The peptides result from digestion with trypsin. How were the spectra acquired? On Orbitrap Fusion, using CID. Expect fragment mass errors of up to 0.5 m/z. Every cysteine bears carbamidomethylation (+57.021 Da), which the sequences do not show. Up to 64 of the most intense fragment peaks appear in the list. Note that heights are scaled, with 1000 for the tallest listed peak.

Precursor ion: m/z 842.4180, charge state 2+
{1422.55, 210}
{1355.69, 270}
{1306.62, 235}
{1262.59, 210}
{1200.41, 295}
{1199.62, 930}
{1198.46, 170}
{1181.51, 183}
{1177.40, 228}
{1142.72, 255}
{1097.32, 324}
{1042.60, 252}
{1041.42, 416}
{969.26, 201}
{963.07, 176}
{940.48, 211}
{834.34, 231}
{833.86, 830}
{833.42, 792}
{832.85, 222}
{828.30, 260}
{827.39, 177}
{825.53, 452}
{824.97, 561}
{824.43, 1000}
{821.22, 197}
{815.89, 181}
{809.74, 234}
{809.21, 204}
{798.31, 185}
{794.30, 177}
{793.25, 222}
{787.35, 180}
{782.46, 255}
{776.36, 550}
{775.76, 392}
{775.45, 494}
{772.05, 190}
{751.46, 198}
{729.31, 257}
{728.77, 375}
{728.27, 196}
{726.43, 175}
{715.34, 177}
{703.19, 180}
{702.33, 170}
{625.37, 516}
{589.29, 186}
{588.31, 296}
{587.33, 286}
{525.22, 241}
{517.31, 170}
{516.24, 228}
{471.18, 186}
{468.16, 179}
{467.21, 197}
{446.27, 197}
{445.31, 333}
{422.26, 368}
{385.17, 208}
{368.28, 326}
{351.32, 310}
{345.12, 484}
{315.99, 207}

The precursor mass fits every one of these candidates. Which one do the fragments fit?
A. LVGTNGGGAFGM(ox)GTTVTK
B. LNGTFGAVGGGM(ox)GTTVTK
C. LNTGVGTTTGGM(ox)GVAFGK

LNTGVGTTTGGM(ox)GVAFGK, labeled C. The number of matched b and y ions is 2 for A, 1 for B and 11 for C.

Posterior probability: 0.99
Peak identities:
351.32,y3
422.26,y4
782.46,y8
940.48,y10
1041.42,y11
1142.72,y12
1199.62,y13
1355.69,y15
728.77,y16++
1262.59,b14
368.28,b4-H2O
467.21,b5-H2O
525.22,b6-NH3
625.37,b7-H2O
726.43,b8-H2O
827.39,b9-H2O
833.86,precursor-H2O++
1042.60,y11 M+1